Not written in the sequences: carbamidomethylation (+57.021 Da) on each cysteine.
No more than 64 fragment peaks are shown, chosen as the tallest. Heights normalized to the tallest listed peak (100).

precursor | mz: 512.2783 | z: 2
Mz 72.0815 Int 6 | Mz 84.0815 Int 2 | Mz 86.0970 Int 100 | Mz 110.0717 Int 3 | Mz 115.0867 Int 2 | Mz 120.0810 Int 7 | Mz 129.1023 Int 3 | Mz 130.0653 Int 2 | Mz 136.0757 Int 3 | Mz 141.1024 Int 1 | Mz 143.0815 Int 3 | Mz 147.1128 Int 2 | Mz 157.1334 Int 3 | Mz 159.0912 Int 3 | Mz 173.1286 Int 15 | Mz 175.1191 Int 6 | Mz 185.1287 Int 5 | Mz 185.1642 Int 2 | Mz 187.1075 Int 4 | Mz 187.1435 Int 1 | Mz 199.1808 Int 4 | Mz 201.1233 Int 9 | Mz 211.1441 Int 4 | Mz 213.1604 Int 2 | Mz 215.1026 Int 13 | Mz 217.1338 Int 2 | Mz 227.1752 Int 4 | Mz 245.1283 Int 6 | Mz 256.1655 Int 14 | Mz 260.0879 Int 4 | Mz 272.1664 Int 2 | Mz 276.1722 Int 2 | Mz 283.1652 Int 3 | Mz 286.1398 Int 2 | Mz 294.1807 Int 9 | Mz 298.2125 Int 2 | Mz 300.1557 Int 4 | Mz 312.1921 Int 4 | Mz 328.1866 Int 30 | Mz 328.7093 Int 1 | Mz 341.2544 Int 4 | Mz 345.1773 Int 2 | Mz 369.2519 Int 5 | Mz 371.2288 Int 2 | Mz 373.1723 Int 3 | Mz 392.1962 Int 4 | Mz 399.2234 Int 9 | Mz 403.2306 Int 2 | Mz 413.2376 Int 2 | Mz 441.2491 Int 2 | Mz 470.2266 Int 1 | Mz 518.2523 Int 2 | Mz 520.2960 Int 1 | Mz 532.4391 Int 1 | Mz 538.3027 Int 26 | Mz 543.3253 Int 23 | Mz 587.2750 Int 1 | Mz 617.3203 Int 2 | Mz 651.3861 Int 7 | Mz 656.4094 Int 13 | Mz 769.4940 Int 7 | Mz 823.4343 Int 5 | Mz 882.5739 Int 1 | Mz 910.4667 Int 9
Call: ISGDIPFFK
How sure: 99%
Mods: none
Molecular formula: C50H74N10O13
Bond coverage: 7 of 8
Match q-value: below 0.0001
Taxon: Frankia alni
Residues whose order the peaks leave open: G3-D4
Interpreted peaks: 84.0815 [imm(K-NH3)], 86.0970 [imm(L/I)], 120.0810 [imm(F)], 129.1023 [y1-H2O], 147.1128 [y1], 173.1286 [a2], 201.1233 [b2], 211.1441 [internal-IP], 217.1338 [internal-PF-CO], 245.1283 [internal-PF], 260.0879 [internal-SGD], 276.1722 [y2-H2O], 286.1398 [internal-GDI], 294.1807 [y2], 345.1773 [a4], 373.1723 [b4], 392.1962 [internal-PFF], 441.2491 [y3], 538.3027 [y4], 651.3861 [y5], 823.4343 [y7], 910.4667 [y8]
Probably co-isolated: AALILPTLGR, charge 2, m/z 512.83; its peaks: 143.0815 [b2], 175.1191 [y1], 256.1655 [b3], 369.2519 [b4], 543.3253 [y5], 656.4094 [y6], 769.4940 [y7], 882.5739 [y8]

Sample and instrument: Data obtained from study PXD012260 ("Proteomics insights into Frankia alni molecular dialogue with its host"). organism=Frankia alni ACN14a. Experimental condition: strain: ACN14a. Protease for the digest: trypsin. MS used: Q Exactive.